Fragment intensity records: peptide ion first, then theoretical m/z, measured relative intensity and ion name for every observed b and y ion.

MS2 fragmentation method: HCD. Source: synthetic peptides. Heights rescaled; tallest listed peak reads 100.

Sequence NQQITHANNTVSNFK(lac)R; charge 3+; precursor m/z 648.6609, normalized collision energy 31
1) 175.119; 24 [y1]
2) 243.109; 32 [b2]
3) 261.655; 2 [y3²⁺]
4) 361.683; 1 [b6²⁺]
5) 362.193; 4 [y5²⁺]
6) 371.167; 15 [b3]
7) 375.235; 4 [y2]
8) 397.201; 2 [b7²⁺]
9) 411.727; 1 [y6²⁺]
10) 454.223; 8 [b8²⁺]
11) 462.251; 1 [y7²⁺]
12) 511.244; 39 [b9²⁺]
13) 522.303; 10 [y3]
14) 561.768; 10 [b10²⁺]
15) 576.294; 2 [y9²⁺]
16) 585.299; 2 [b5]
17) 611.302; 2 [b11²⁺]
18) 636.346; 12 [y4]
19) 680.342; 10 [y11²⁺]
20) 722.358; 2 [b6]
21) 723.378; 100 [y5]
22) 730.866; 11 [y12²⁺]
23) 785.374; 1 [b14²⁺]
24) 787.408; 15 [y13²⁺]
25) 822.447; 28 [y6]
26) 851.437; 12 [y14²⁺]
27) 907.438; 5 [b8]
28) 923.495; 14 [y7]
29) 1021.481; 2 [b9]
30) 1037.537; 6 [y8]
31) 1151.580; 8 [y9]
32) 1222.617; 12 [y10]
33) 1359.676; 2 [y11]
34) 1460.724; 1 [y12]

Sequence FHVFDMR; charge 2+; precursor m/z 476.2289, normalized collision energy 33
1) 175.119; 16 [y1]
2) 285.135; 67 [b2]
3) 306.159; 100 [y2]
4) 384.203; 12 [b3]
5) 402.695; 17 [y6²⁺]
6) 421.186; 2 [y3]
7) 568.255; 27 [y4]
8) 646.298; 2 [b5]
9) 667.323; 57 [y5]
10) 804.382; 3 [y6]

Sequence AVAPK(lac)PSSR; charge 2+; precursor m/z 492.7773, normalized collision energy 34
1) 171.113; 58 [b2]
2) 175.119; 5 [y1]
3) 242.150; 11 [b3]
4) 262.151; 1 [y2]
5) 323.680; 5 [y5²⁺]
6) 349.183; 1 [y3]
7) 372.206; 82 [y6²⁺]
8) 407.725; 20 [y7²⁺]
9) 446.236; 74 [y4]
10) 646.352; 16 [y5]
11) 743.405; 100 [y6]
12) 814.442; 37 [y7]

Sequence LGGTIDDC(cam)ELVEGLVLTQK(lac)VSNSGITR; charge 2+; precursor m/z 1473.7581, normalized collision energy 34
1) 175.119; 25 [y1]
2) 276.167; 15 [y2]
3) 329.182; 18 [b4]
4) 446.272; 22 [y4]
5) 533.304; 19 [y5]
6) 557.293; 13 [b6]
7) 647.347; 18 [y6]
8) 672.320; 8 [b7]
9) 734.379; 80 [y7]
10) 833.448; 36 [y8]
11) 1033.564; 34 [y9]
12) 1161.622; 39 [y10]
13) 1262.670; 85 [y11]
14) 1375.754; 100 [y12]
15) 1474.822; 39 [y13]
16) 1587.906; 13 [y14]
17) 1644.928; 62 [y15]
18) 1773.970; 56 [y16]
19) 1873.039; 30 [y17]

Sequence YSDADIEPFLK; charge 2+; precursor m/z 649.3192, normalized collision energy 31
1) 147.113; 21 [y1]
2) 251.103; 28 [b2]
3) 260.197; 24 [y2]
4) 366.130; 26 [b3]
5) 407.265; 3 [y3]
6) 437.167; 5 [b4]
7) 504.318; 100 [y4]
8) 552.194; 6 [b5]
9) 633.361; 15 [y5]
10) 665.278; 1 [b6]
11) 746.445; 27 [y6]
12) 794.320; 2 [b7]
13) 861.472; 32 [y7]
14) 932.509; 20 [y8]
15) 1047.536; 41 [y9]
16) 1134.568; 36 [y10]